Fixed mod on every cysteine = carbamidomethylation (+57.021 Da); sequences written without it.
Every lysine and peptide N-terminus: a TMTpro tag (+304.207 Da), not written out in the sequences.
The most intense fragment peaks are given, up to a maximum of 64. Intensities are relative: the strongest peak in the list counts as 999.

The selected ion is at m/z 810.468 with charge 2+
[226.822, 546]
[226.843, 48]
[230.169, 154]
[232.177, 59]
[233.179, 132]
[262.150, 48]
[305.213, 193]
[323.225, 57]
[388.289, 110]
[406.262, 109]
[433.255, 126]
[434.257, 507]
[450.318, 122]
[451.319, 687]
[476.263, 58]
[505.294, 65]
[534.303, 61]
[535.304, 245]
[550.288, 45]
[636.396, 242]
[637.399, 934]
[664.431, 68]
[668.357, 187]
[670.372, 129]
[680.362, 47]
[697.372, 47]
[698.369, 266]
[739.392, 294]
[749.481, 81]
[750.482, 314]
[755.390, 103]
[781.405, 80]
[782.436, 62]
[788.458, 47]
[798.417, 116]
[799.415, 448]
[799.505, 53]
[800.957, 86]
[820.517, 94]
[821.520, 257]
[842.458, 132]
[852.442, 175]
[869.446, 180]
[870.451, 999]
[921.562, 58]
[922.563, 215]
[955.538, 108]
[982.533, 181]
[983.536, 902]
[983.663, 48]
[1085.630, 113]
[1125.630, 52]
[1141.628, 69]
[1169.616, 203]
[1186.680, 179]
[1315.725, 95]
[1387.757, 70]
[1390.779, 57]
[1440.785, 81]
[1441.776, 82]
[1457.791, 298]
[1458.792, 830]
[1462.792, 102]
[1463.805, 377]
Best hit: ETYTAIWK
Reliability: very high
Chemical formula: C64[13C]14H120N12[15N]4O20
Calculated monoisotopic mass: 1618.9216 Da
Measured neutral mass: 1618.921 Da
Residues whose order the peaks leave open: none
Peak assignments:
[226.822, 546] ?
[226.843, 48] ?
[230.169, 154] ?
[232.177, 59] ?
[233.179, 132] ?
[262.150, 48] ?
[305.213, 193] intact tag
[323.225, 57] ?
[388.289, 110] ?
[406.262, 109] a1
[433.255, 126] ?
[434.257, 507] b1
[450.318, 122] ?
[451.319, 687] y1
[476.263, 58] ?
[505.294, 65] ?
[534.303, 61] ?
[535.304, 245] b2
[550.288, 45] ?
[636.396, 242] ?
[637.399, 934] y2
[664.431, 68] ?
[668.357, 187] ?
[670.372, 129] a3
[680.362, 47] b3-18
[697.372, 47] ?
[698.369, 266] b3
[739.392, 294] ?
[749.481, 81] ?
[750.482, 314] y3
[755.390, 103] ?
[781.405, 80] b4-18
[782.436, 62] ?
[788.458, 47] ?
[798.417, 116] ?
[799.415, 448] b4
[799.505, 53] ?
[800.957, 86] ?
[820.517, 94] ?
[821.520, 257] y4
[842.458, 132] a5
[852.442, 175] b5-18
[869.446, 180] ?
[870.451, 999] b5
[921.562, 58] ?
[922.563, 215] y5
[955.538, 108] a6
[982.533, 181] ?
[983.536, 902] b6
[983.663, 48] ?
[1085.630, 113] y6
[1125.630, 52] ?
[1141.628, 69] ?
[1169.616, 203] b7
[1186.680, 179] y7
[1315.725, 95] ?
[1387.757, 70] ?
[1390.779, 57] ?
[1440.785, 81] ?
[1441.776, 82] ?
[1457.791, 298] ?
[1458.792, 830] ?
[1462.792, 102] ?
[1463.805, 377] ?

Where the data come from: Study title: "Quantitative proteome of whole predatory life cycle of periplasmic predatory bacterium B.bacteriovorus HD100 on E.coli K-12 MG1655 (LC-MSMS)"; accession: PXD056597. The material is from Bdellovibrio bacteriovorus HD100. Protease: trypsin. Acquisition was done on Orbitrap Fusion Lumos.